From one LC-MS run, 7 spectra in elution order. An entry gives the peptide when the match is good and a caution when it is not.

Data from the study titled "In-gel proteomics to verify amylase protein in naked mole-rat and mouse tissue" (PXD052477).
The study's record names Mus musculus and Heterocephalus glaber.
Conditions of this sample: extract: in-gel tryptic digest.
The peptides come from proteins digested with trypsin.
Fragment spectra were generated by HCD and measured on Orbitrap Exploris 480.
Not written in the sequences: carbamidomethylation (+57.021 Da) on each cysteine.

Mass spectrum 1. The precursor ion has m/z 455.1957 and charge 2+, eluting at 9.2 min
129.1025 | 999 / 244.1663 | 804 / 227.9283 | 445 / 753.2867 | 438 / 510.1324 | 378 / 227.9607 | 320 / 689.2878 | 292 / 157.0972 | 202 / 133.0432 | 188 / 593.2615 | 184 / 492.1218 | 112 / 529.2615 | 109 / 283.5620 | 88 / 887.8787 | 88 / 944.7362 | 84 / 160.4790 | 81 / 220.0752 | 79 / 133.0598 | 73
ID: GVCSM[+15.9949]DPK - fairly high, 90%
Mods: oxidation on M5
Share of listed intensity explained: 72%
Bond coverage: 3 of 7
What each peak is: 129.1025 [a2+]; 133.0432 [immonium C(cam)]; 157.0972 [b2+]; 244.1663 [y2+]; 510.1324 [int(CSM[+15.9949]D)]; 529.2615 [y5-CH4SO+]; 593.2615 [y5+]; 689.2878 [y6-CH4SO+]; 753.2867 [y6+]

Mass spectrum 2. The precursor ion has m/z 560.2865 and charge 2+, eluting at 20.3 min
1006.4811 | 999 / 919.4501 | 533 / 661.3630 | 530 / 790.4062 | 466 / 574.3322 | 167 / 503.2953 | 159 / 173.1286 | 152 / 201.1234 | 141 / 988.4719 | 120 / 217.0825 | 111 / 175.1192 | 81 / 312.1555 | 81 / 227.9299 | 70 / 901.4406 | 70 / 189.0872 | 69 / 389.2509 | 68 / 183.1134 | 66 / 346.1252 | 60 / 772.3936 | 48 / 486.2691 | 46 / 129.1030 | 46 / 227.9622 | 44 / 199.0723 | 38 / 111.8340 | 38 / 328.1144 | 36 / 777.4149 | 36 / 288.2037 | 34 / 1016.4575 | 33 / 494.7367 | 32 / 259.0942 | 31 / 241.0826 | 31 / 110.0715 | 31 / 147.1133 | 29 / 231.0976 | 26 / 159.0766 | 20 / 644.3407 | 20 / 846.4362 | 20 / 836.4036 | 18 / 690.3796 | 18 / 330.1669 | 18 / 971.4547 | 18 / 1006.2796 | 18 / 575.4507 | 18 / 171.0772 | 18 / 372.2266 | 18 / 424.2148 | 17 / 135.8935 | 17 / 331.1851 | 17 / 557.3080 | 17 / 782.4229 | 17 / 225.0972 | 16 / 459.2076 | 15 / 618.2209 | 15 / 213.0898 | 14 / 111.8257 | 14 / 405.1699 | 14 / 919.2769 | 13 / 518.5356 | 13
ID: ISEESANTLR - high, 99%
Mods: none
Share of listed intensity explained: 88%
Bond coverage: 9 of 9
What each peak is: 159.0766 [int(SA)]; 173.1286 [a2+]; 175.1192 [y1+]; 183.1134 [b2-H2O+]; 189.0872 [int(SE-CO)]; 199.0723 [int(SE-H2O)]; 201.1234 [b2+]; 217.0825 [int(SE)]; 231.0976 [int(EE-CO)]; 241.0826 [int(EE-H2O)]; 259.0942 [int(EE)]; 288.2037 [y2+]; 312.1555 [b3-H2O+]; 328.1144 [int(SEE-H2O)]; 330.1669 [b3+]; 331.1851 [y6++]; 346.1252 [int(SEE)]; 372.2266 [y3-NH3+]; 389.2509 [y3+]; 459.2076 [b4+]; 486.2691 [y4-NH3+]; 494.7367 [y9-H2O++]; 503.2953 [y4+]; 557.3080 [y5-NH3+]; 574.3322 [y5+]; 644.3407 [y6-NH3+]; 661.3630 [y6+]; 772.3936 [y7-H2O+]; 790.4062 [y7+]; 901.4406 [y8-H2O+]; 919.4501 [y8+]; 988.4719 [y9-H2O+]; 1006.4811 [y9+]

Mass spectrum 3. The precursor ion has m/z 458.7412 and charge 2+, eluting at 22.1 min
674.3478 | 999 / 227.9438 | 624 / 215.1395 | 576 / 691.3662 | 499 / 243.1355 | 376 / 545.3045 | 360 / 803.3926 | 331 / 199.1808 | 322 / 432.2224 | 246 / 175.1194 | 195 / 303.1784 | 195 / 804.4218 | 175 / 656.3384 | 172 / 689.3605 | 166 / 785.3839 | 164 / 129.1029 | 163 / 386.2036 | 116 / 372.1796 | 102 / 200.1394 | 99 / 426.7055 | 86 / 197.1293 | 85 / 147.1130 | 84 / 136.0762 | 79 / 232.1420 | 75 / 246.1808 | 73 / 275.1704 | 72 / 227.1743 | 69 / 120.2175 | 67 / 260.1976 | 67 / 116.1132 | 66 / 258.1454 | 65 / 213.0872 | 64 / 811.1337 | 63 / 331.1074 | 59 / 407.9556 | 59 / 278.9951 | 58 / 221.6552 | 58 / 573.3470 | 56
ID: LEELEAGR - high, 99%
Mods: none
Share of listed intensity explained: 53%
Bond coverage: 7 of 7
What each peak is: 175.1194 [y1+]; 215.1395 [a2+]; 232.1420 [y2+]; 243.1355 [b2+]; 303.1784 [y3+]; 372.1796 [b3+]; 432.2224 [y4+]; 545.3045 [y5+]; 656.3384 [y6-H2O+]; 674.3478 [y6+]; 785.3839 [y7-H2O+]; 803.3926 [y7+]

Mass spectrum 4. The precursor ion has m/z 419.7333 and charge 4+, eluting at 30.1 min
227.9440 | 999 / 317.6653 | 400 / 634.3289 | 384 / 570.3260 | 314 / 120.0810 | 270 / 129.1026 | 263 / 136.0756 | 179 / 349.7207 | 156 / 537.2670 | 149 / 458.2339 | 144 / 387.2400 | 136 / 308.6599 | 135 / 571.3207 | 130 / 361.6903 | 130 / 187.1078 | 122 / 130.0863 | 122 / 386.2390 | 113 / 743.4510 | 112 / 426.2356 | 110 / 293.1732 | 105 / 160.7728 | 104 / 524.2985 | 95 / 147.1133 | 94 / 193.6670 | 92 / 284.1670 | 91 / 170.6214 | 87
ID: KKPEFLEGLPDKM[+15.9949]K - fairly high, 90%
Mods: oxidation on M13
Share of listed intensity explained: 47%
Bond coverage: 5 of 13
What each peak is: 120.0810 [immonium F]; 129.1026 [b2++]; 130.0863 [y1-NH3+]; 147.1133 [y1+]; 308.6599 [y5-H2O++]; 317.6653 [y5++]; 458.2339 [y8-H2O++]; 537.2670 [y4+]; 570.3260 [b10++]; 634.3289 [y5+]; 743.4510 [b6+]

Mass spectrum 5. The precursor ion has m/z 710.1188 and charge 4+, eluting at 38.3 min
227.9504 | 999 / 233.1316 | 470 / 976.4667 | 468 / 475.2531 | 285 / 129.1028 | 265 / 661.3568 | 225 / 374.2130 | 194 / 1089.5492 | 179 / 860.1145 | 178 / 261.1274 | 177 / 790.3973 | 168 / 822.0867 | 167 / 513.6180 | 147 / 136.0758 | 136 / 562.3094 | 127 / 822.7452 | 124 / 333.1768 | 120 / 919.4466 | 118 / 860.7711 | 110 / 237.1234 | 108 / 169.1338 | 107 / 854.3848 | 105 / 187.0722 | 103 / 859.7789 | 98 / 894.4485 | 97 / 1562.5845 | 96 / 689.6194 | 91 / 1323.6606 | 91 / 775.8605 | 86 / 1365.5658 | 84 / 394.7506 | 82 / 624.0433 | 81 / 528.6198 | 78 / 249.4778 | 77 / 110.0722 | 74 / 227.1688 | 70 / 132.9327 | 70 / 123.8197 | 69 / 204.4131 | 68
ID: M[+15.9949]LISAIKEKYPSHSFIGEESVAAGEK - fairly high, 90%
Mods: oxidation on M1
Share of listed intensity explained: 55%
Bond coverage: 10 of 25
What each peak is: 110.0722 [immonium H]; 129.1028 [y1-H2O+]; 136.0758 [immonium Y]; 187.0722 [int(GE)]; 233.1316 [a2+]; 261.1274 [b2+]; 333.1768 [y3+]; 374.2130 [b3+]; 475.2531 [y5+]; 661.3568 [y7+]; 790.3973 [y8+]; 822.0867 [y23+++]; 859.7789 [y24+++]; 860.1145 [y24+++ 13C]; 919.4466 [y9+]; 976.4667 [y10+]; 1089.5492 [y11+]; 1323.6606 [y13+]

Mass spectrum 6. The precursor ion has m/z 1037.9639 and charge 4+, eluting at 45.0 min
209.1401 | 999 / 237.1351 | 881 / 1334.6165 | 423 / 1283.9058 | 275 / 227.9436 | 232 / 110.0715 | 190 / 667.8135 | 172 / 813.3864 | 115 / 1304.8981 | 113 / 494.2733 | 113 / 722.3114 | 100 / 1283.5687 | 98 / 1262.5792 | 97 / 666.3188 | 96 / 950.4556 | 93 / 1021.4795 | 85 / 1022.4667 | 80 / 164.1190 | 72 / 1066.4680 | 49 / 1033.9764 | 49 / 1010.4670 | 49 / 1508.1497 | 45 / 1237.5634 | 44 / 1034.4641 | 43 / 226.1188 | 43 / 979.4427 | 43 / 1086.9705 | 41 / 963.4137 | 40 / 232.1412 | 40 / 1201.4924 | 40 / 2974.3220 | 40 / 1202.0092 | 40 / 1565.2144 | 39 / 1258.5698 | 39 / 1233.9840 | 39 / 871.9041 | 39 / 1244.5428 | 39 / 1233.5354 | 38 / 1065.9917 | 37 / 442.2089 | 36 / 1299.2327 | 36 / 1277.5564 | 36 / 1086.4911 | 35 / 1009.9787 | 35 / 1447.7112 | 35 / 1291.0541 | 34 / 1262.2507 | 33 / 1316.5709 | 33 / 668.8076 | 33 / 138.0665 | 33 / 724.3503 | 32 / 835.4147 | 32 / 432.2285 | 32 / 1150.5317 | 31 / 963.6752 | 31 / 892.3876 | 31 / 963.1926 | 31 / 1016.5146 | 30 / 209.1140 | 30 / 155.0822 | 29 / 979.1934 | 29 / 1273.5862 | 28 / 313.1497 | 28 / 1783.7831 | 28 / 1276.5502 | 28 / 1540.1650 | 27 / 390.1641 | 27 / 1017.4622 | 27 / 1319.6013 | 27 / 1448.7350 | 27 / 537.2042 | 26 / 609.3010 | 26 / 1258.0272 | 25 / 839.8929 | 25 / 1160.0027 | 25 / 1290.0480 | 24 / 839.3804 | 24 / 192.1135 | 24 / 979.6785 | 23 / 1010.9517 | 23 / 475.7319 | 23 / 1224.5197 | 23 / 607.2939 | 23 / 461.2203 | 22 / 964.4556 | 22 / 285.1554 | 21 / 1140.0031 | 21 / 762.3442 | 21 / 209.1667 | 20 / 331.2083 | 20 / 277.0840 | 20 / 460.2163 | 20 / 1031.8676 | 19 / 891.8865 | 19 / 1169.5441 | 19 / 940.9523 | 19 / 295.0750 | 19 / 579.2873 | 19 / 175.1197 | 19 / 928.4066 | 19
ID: HVPGASFFDIEQCRDTASPYEM[+15.9949]M[+15.9949]LPSEAHFGDYVGR - fairly high, 90%
Mods: oxidation on M22 and oxidation on M23
Share of listed intensity explained: 57%
Bond coverage: 15 of 35
What each peak is: 110.0715 [immonium H]; 155.0822 [int(PG)]; 175.1197 [y1+]; 209.1401 [a2+]; 226.1188 [int(PGA)]; 232.1412 [y2+]; 237.1351 [b2+]; 277.0840 [int(EM[+15.9949])]; 313.1497 [int(PGAS)]; 331.2083 [y3+]; 390.1641 [int(PYE)]; 475.7319 [y8++]; 494.2733 [y4+]; 537.2042 [int(PYEM[+15.9949])]; 607.2939 [int(PGASFF)]; 609.3010 [y5+]; 666.3188 [y6+]; 667.8135 [y12++]; 724.3503 [y13++]; 813.3864 [y7+]; 950.4556 [y8+]; 1021.4795 [y9+]; 1140.0031 [b20++]; 1150.5317 [y10+]; 1237.5634 [y11+]; 1244.5428 [y22-NH3++]; 1304.8981 [y34+++]; 1334.6165 [y12+]; 1447.7112 [y13+]

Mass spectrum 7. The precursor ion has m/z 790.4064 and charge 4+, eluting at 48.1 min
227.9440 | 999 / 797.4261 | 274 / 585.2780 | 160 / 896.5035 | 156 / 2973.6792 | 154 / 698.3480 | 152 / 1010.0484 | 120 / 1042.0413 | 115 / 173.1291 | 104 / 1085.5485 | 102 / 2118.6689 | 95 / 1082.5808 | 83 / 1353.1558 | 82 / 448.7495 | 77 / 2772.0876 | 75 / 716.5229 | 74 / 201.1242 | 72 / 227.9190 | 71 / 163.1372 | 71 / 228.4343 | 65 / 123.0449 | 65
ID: VTNGAFTGEISPGM[+15.9949]IKDLGATWVVLGHSER - low, 60%
What each peak is: 173.1291 [a2+]; 201.1242 [b2+]; 448.7495 [y8++]; 585.2780 [y5+]; 698.3480 [y6+]; 797.4261 [y7+]; 896.5035 [y8+]; 1082.5808 [y9+]